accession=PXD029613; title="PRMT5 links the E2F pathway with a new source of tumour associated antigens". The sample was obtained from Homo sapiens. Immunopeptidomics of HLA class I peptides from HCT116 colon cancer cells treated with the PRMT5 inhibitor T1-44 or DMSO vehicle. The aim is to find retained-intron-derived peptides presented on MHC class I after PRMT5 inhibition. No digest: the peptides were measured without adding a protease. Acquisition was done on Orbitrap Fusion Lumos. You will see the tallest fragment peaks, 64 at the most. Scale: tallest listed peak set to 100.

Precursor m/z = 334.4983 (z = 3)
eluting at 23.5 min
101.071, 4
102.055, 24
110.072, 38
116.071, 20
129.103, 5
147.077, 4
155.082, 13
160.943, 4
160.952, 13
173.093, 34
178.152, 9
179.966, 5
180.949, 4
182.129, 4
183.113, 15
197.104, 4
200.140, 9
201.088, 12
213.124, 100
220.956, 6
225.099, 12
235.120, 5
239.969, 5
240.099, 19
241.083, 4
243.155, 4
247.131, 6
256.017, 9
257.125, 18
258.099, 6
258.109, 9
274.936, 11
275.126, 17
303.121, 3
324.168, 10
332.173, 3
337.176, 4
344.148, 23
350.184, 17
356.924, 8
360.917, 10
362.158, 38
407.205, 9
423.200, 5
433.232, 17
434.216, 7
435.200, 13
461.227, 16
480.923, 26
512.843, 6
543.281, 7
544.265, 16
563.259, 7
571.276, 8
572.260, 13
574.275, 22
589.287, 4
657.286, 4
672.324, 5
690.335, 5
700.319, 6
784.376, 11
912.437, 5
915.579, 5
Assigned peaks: 101.071 = imm Q; 102.055 = imm E; 110.072 = imm H; 116.071 = y(1); 173.093 = a(2); 201.088 = b(2); 213.124 = y(2); 324.168 = internal-VSH; 332.173 = y(3)-H2O; 337.176 = y(6)^2; 344.148 = internal-SHH-H2O; 350.184 = y(3); 362.158 = internal-SHH; 435.200 = b(8)-NH3^2; 461.227 = internal-VSHH; 574.275 = y(5); 784.376 = y(7)-NH3; 912.437 = y(8)-H2O
Call: AEQVSHHPP, almost certain, 99%
Modified residues: none | Calculated monoisotopic mass: 1000.4726 Da | Precursor error: +0.4 ppm | Explained intensity: 50% | Bond coverage: 6 of 8 | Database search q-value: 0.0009 | Order taken from the database: A1-E2, S5-H6